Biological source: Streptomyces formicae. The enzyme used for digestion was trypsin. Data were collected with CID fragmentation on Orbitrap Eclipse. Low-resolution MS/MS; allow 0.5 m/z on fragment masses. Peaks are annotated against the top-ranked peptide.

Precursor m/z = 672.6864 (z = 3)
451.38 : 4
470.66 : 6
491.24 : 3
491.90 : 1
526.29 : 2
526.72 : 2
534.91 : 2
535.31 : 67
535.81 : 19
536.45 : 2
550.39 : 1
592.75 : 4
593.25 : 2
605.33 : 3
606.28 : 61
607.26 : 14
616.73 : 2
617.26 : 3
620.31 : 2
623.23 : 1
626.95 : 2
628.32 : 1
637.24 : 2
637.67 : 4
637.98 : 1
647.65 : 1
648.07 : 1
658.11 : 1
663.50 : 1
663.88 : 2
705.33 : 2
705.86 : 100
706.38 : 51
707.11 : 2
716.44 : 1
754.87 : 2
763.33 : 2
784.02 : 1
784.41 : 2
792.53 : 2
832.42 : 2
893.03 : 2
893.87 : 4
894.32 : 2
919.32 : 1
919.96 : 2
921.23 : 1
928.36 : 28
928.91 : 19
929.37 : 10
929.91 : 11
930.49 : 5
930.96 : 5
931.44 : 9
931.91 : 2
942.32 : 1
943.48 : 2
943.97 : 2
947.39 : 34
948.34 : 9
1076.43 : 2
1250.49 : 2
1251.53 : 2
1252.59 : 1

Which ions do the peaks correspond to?
451.38 y1, 637.24 y2, 784.41 y3, 535.31 y5++, 592.75 y6++, 705.86 y8++, 763.33 y9++, 491.24 b1, 606.28 b2, 832.42 b4, 947.39 b5, 1076.43 b6, 617.26 b7++, 526.29 y5-H2O++, 607.26 b2 isotope, 948.34 b5 isotope

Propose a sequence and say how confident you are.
{"(+304.21)-WDPEDERFWK(+304.21)": "99%"}

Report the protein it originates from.
Nitrate/nitrite transporter (KY5_3115c, A0A291Q9I2), residues 6 to 15.

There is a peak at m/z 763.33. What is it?
The signal at m/z 763.33 is annotated y9++: the last 9 residues (DPEDERFWK), charge 2+.

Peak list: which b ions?
b1, b2, b4, b5, b6 and b7.